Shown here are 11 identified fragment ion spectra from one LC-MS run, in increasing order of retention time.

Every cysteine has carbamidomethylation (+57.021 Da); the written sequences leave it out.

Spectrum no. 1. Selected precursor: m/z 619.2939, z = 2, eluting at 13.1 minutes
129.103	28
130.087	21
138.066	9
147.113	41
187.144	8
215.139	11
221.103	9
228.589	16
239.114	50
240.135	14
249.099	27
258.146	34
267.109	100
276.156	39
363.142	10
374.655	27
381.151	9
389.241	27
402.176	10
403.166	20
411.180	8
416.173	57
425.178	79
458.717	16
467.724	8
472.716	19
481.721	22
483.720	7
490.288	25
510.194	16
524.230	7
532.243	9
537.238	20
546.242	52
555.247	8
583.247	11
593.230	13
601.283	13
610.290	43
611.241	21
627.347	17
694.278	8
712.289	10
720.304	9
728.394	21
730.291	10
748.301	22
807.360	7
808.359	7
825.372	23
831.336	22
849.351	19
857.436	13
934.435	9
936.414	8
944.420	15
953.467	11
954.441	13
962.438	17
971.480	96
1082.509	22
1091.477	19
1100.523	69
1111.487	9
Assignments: 129.103 -> y1-H2O; 130.087 -> y1-NH3; 147.113 -> y1; 187.144 -> int(TL-CO); 215.139 -> int(TL); 239.114 -> a2; 249.099 -> b2-H2O; 258.146 -> y2-H2O; 267.109 -> b2; 276.156 -> y2; 363.142 -> b3-H2O; 374.655 -> b6++; 381.151 -> b3; 389.241 -> y3; 416.173 -> b7-H2O++; 425.178 -> b7++; 472.716 -> b8-H2O++; 481.721 -> b8++; 490.288 -> y4; 510.194 -> b4; 537.238 -> b9-H2O++; 546.242 -> b9++; 583.247 -> a5; 593.230 -> b5-H2O; 610.290 -> prec-H2O++; 611.241 -> b5; 627.347 -> y5; 720.304 -> a6; 728.394 -> y6; 730.291 -> b6-H2O; 748.301 -> b6; 831.336 -> b7-H2O; 849.351 -> b7; 857.436 -> y7; 934.435 -> a8; 944.420 -> b8-H2O; 953.467 -> y8-H2O; 962.438 -> b8; 971.480 -> y8; 1082.509 -> y9-H2O; 1091.477 -> b9; 1100.523 -> y9
Interpretation: HENETHTLEK (confidence 0.99)
Elemental formula: C51H80N16O20; Monoisotopic mass: 1236.5735 Da; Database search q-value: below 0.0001

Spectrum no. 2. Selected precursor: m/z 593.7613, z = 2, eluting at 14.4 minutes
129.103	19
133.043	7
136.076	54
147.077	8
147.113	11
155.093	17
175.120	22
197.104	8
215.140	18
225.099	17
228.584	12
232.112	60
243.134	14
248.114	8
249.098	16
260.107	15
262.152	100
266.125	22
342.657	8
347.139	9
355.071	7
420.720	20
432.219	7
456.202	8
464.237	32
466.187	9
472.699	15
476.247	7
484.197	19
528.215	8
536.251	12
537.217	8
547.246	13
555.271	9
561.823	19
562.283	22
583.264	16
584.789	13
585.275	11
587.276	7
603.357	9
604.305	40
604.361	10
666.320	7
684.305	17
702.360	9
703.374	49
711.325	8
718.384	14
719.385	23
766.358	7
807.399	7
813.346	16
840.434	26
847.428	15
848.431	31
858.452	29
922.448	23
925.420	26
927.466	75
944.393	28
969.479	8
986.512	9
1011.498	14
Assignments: 175.120 -> y1; 215.140 -> a2; 243.134 -> b2; 342.657 -> y5++; 432.219 -> y3; 472.699 -> y7++; 528.215 -> y8-H2O++; 537.217 -> y8++; 547.246 -> y4; 684.305 -> y5; 813.346 -> y6; 944.393 -> y7
Interpretation: LEMEHDQER (confidence 0.90)
Elemental formula: C47H75N15O19S; Monoisotopic mass: 1185.5084 Da; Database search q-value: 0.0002

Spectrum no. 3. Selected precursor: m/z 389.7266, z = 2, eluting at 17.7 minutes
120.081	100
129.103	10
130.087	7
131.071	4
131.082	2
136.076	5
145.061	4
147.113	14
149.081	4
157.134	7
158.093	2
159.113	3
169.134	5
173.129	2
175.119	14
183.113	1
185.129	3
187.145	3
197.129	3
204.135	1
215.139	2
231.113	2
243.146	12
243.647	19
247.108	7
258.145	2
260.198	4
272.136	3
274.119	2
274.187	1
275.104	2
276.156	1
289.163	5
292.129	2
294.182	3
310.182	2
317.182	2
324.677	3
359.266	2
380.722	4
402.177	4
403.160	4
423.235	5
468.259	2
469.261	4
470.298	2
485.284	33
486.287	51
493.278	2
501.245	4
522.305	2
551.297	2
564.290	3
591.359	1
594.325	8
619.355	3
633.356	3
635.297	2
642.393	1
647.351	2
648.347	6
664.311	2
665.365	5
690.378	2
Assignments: 120.081 -> F immonium; 129.103 -> y1-H2O; 130.087 -> y1-NH3; 147.113 -> y1; 157.134 -> a2; 185.129 -> b2; 294.182 -> y2; 380.722 -> prec-H2O++; 493.278 -> y4; 594.325 -> y5; 647.351 -> y6-H2O; 665.365 -> y6
Interpretation: LATAQFK (confidence 0.98)
Elemental formula: C36H59N9O10; Monoisotopic mass: 777.4385 Da; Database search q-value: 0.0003

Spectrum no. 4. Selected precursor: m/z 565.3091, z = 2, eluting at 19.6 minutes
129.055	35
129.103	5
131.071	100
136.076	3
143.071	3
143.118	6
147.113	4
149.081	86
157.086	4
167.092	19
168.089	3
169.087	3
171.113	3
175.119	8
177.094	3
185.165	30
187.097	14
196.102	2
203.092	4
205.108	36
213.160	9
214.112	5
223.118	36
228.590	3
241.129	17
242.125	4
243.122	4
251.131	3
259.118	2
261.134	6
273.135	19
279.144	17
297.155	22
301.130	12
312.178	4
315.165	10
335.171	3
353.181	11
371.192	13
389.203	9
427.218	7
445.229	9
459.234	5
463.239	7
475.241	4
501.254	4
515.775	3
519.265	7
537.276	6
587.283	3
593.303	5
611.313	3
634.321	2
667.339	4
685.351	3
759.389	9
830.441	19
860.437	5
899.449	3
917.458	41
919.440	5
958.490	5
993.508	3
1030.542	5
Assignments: 136.076 -> Y immonium; 175.119 -> y1; 185.165 -> a2; 213.160 -> b2; 312.178 -> y2; 459.234 -> y8++; 475.241 -> y3; 515.775 -> y9++; 759.389 -> y6; 860.437 -> y7; 899.449 -> y8-H2O; 917.458 -> y8; 1030.542 -> y9
Interpretation: VLGTGNLYHR (confidence 0.99)
Elemental formula: C50H80N16O14; Monoisotopic mass: 1128.6040 Da; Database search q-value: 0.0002

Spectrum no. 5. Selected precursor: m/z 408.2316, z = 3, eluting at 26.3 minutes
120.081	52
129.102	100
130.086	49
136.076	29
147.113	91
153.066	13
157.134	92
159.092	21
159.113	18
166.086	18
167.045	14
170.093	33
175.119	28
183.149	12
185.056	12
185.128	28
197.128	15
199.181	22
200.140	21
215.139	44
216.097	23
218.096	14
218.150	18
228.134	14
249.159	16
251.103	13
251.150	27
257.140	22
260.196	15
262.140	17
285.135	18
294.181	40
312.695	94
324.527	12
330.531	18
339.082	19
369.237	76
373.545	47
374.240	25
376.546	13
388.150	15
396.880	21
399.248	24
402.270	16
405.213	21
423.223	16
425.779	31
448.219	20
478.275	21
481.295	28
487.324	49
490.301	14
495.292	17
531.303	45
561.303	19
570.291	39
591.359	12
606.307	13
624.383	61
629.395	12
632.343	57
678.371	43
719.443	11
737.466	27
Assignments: 129.102 -> y1-H2O; 130.086 -> y1-NH3; 147.113 -> y1; 216.097 -> a2; 260.196 -> y2; 312.695 -> y5++; 369.237 -> y6++; 374.240 -> y3; 425.779 -> y7++; 478.275 -> int(LHLN); 481.295 -> y8-H2O++; 487.324 -> y4; 490.301 -> y8++; 624.383 -> y5; 737.466 -> y6
Interpretation: NEEILHLNLK (confidence 0.99)
Elemental formula: C54H91N15O17; Monoisotopic mass: 1221.6717 Da; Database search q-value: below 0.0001

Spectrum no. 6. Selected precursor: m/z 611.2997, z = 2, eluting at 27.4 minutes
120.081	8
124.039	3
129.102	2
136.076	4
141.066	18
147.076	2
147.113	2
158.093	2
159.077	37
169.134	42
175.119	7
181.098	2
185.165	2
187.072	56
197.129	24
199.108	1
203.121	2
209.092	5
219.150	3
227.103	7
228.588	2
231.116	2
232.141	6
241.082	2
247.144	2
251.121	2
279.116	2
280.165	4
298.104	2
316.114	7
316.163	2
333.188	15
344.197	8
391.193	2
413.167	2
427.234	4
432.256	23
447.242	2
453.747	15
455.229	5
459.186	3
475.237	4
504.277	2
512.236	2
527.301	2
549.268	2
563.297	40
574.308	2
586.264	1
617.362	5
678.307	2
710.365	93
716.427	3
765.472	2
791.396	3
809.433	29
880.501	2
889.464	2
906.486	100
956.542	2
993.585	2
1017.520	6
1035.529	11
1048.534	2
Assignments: 120.081 -> F immonium; 158.093 -> y1-NH3; 159.077 -> a2; 169.134 -> int(PV-CO); 175.119 -> y1; 187.072 -> b2; 197.129 -> int(PV); 199.108 -> int(EP-CO); 203.121 -> int(MV-CO); 209.092 -> int(EP-H2O); 219.150 -> int(VF-CO); 227.103 -> int(EP); 231.116 -> int(MV); 232.141 -> y2; 247.144 -> int(VF); 251.121 -> int(FM-CO); 279.116 -> int(FM); 298.104 -> b3-H2O; 316.114 -> b3; 316.163 -> y3-NH3; 333.188 -> y3; 344.197 -> int(PVF); 413.167 -> b4; 432.256 -> y4; 453.747 -> y8++; 475.237 -> int(PVFM); 512.236 -> b5; 563.297 -> y5; 574.308 -> int(PVFMV); 710.365 -> y6; 809.433 -> y7; 889.464 -> y8-NH3; 906.486 -> y8; 1017.520 -> y9-H2O; 1035.529 -> y9
Interpretation: GEEPVFMVTGR (confidence 0.99)
Elemental formula: C53H84N14O17S; Monoisotopic mass: 1220.5860 Da; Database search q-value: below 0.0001
Likely also present: SSSGLLEWESK/2 at m/z 611.80, with 147.113 -> y1; 549.268 -> y4; 678.307 -> y5; 791.396 -> y6; 1048.534 -> y9

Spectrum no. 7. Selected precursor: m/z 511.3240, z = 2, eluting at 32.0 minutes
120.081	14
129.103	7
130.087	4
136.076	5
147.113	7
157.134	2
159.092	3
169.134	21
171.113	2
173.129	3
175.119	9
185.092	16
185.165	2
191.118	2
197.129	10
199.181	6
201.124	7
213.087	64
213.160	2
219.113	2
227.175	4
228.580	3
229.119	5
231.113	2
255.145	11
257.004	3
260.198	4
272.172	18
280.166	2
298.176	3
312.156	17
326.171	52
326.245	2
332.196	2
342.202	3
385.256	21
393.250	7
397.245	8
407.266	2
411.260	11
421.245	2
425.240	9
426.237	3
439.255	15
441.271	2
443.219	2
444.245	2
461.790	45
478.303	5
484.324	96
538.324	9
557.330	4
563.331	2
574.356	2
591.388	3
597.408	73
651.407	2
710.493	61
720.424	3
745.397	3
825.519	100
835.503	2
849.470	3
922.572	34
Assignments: 169.134 -> a2; 175.119 -> y1; 185.092 -> int(PD-CO); 185.165 -> int(IV-CO); 197.129 -> b2; 199.181 -> int(LI-CO); 201.124 -> int(DL-CO); 213.087 -> int(PD); 213.160 -> int(IV); 227.175 -> int(LI); 229.119 -> int(DL); 255.145 -> y2-NH3; 272.172 -> y2; 312.156 -> b3; 326.171 -> int(PDL); 326.245 -> int(LIV); 342.202 -> int(DLI); 385.256 -> y3; 397.245 -> a4; 425.240 -> b4; 439.255 -> int(PDLI); 441.271 -> int(DLIV); 461.790 -> y8++; 484.324 -> y4; 538.324 -> b5; 597.408 -> y5; 651.407 -> int(PDLIVI); 710.493 -> y6; 825.519 -> y7; 922.572 -> y8
Interpretation: VPDLIVIPR (confidence 0.99)
Elemental formula: C48H84N12O12; Monoisotopic mass: 1020.6332 Da; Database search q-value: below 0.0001
Likely also present: KVESLQEEIAFLK/3 at m/z 511.96, with 147.113 -> y1; 260.198 -> y2; 407.266 -> y3; 444.245 -> b4; 478.303 -> y4; 557.330 -> b5; 591.388 -> y5; 849.470 -> y7

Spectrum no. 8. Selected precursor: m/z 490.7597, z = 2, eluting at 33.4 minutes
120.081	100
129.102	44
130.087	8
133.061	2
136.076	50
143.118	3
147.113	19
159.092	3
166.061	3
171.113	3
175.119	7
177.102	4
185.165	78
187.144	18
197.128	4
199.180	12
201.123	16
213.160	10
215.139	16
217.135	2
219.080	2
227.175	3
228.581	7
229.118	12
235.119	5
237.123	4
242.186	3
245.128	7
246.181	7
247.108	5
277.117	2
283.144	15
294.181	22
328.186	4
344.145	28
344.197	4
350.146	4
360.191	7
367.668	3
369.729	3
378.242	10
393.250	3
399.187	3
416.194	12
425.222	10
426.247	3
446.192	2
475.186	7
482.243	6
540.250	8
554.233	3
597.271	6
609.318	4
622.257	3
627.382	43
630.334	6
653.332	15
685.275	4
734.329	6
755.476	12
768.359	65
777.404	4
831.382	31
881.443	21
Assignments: 120.081 -> F immonium; 129.102 -> y1-H2O; 130.087 -> y1-NH3; 147.113 -> y1; 185.165 -> a2; 201.123 -> int(ID-CO); 213.160 -> b2; 229.118 -> int(ID); 294.181 -> y2; 328.186 -> b3; 344.145 -> int(DLD); 425.222 -> y3; 475.186 -> int(DLDM); 482.243 -> prec-NH3++; 540.250 -> y4; 653.332 -> y5; 768.359 -> y6; 881.443 -> y7
Interpretation: VIDLDMFK (confidence 0.99)
Elemental formula: C45H73N9O13S; Monoisotopic mass: 979.5049 Da; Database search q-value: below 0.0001

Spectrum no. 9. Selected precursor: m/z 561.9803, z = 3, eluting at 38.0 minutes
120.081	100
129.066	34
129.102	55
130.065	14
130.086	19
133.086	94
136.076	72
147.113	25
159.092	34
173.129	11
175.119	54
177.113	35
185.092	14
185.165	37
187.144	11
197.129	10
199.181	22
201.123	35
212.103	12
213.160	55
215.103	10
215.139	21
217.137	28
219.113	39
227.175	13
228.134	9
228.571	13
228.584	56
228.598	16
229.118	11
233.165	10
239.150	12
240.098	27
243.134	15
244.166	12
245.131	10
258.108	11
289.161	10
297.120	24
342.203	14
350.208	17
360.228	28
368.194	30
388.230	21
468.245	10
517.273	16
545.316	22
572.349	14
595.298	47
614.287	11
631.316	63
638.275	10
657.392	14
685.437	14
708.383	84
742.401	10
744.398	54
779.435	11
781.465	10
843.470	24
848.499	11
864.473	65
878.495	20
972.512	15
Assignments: 175.119 -> y1; 199.181 -> a2; 227.175 -> b2; 289.161 -> y2; 342.203 -> b3; 388.230 -> y3; 517.273 -> y4; 614.287 -> y5-NH3; 631.316 -> y5; 744.398 -> y6; 843.470 -> y7; 972.512 -> y8
Interpretation: ILDVASLEVLNEVNR (confidence 0.99)
Elemental formula: C73H126N20O25; Monoisotopic mass: 1682.9203 Da; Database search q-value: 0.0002

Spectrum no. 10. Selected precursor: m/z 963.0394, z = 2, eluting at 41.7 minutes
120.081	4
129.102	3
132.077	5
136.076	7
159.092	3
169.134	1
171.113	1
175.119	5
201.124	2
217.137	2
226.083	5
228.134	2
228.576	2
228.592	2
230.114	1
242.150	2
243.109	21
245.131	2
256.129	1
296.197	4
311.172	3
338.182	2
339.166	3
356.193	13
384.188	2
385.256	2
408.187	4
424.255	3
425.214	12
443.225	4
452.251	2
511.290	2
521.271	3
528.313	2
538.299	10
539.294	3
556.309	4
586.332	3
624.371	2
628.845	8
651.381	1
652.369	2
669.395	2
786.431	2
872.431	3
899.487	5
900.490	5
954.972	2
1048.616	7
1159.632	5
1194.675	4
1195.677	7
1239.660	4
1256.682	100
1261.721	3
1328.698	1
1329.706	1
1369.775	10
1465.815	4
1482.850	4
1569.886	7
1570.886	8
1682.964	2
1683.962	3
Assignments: 136.076 -> Y immonium; 175.119 -> y1; 201.124 -> int(LS); 226.083 -> b2-NH3; 242.150 -> int(QL); 243.109 -> b2; 338.182 -> b3-H2O; 339.166 -> b3-NH3; 356.193 -> b3; 385.256 -> y3; 425.214 -> b4-H2O; 443.225 -> b4; 528.313 -> a5; 538.299 -> b5-H2O; 556.309 -> b5; 628.845 -> y10++; 651.381 -> b6-H2O; 652.369 -> b6-NH3; 669.395 -> b6; 786.431 -> y6; 1159.632 -> y9; 1239.660 -> y10-NH3; 1256.682 -> y10; 1369.775 -> y11; 1465.815 -> y12-NH3; 1482.850 -> y12; 1569.886 -> y13; 1570.886 -> y13 isotope; 1682.964 -> y14; 1683.962 -> y14 isotope
Interpretation: NQLSLLPPYICQLPLR (confidence 0.99)
Elemental formula: C88H145N23O23S; Monoisotopic mass: 1924.0604 Da; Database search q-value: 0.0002

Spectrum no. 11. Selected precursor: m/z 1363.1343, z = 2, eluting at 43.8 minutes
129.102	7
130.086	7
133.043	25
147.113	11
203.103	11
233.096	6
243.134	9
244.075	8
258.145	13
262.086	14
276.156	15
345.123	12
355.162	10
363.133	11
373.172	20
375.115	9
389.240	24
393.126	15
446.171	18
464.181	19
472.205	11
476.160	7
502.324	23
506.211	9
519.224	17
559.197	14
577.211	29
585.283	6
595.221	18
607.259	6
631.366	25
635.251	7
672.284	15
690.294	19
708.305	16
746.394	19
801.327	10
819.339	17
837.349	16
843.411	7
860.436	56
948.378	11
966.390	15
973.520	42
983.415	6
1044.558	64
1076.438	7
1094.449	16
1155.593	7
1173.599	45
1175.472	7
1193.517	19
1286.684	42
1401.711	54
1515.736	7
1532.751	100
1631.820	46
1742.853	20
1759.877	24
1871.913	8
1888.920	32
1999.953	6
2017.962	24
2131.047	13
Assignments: 129.102 -> y1-H2O; 130.086 -> y1-NH3; 133.043 -> C(cam) immonium; 147.113 -> y1; 203.103 -> b2; 233.096 -> int(TM); 243.134 -> int(LE); 244.075 -> int(TC-H2O); 258.145 -> y2-H2O; 262.086 -> int(TC); 276.156 -> y2; 345.123 -> b3-H2O; 363.133 -> b3; 375.115 -> int(CTM-H2O); 389.240 -> y3; 393.126 -> int(CTM); 446.171 -> b4-H2O; 464.181 -> b4; 472.205 -> int(LNDE); 502.324 -> y4; 506.211 -> int(CTML); 577.211 -> b5-H2O; 595.221 -> b5; 631.366 -> y5; 690.294 -> b6-H2O; 708.305 -> b6; 746.394 -> y6; 819.339 -> b7-H2O; 837.349 -> b7; 843.411 -> y7-NH3; 860.436 -> y7; 948.378 -> b8-H2O; 966.390 -> b8; 973.520 -> y8; 1044.558 -> y9; 1076.438 -> b9-H2O; 1094.449 -> b9; 1155.593 -> y10-H2O; 1173.599 -> y10; 1193.517 -> b10; 1286.684 -> y11; 1401.711 -> y12; 1515.736 -> y13-NH3; 1532.751 -> y13; 1631.820 -> y14; 1742.853 -> y15-NH3; 1759.877 -> y15; 1888.920 -> y16; 1999.953 -> y17-H2O; 2017.962 -> y17; 2131.047 -> y18
Interpretation: TTCTMLEEQVMDLEALNDELLEK (confidence 0.99)
Elemental formula: C113H189N27O44S3; Monoisotopic mass: 2724.2544 Da; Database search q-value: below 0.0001

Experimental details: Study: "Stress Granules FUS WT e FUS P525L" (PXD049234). The sample derives from Homo sapiens. The protease used was trypsin. The instrument was Orbitrap Exploris 480, and the fragmentation method was HCD.